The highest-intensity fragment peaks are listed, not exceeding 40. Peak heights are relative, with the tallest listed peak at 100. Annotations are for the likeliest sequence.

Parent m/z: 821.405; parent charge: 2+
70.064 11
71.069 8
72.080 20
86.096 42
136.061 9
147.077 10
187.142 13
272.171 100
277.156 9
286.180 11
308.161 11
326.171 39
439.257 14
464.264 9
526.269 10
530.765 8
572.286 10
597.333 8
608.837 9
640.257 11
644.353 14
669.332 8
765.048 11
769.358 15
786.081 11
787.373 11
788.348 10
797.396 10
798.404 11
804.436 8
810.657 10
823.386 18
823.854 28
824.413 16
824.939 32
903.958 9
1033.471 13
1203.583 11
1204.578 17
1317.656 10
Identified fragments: {"70.064": "P immonium", "86.096": "L/I immonium", "272.171": "y2", "308.161": "b3-H2O", "326.171": "b3", "439.257": "b4", "572.286": "y5", "1033.471": "y9", "1203.583": "y11"}
Rank 1: DPILGLNEAFNADPR 90%
Theoretical neutral mass: 1640.8158 Da; Intensity explained: 40%; Bond coverage: 5 of 14; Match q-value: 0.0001

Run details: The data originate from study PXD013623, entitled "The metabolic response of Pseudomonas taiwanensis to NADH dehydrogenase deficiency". Species: Pseudomonas taiwanensis. Cells sampled at OD600 0.5, 2.5 and after glucose depletion; proteins extracted from biomass and prepared for shotgun proteomics by a published protocol; LC-MS on an Agilent 6550 iFunnel Q-TOF. Proteolytic enzyme: trypsin. The instrument in this experiment was 6550 iFunnel Q-TOF LC/MS.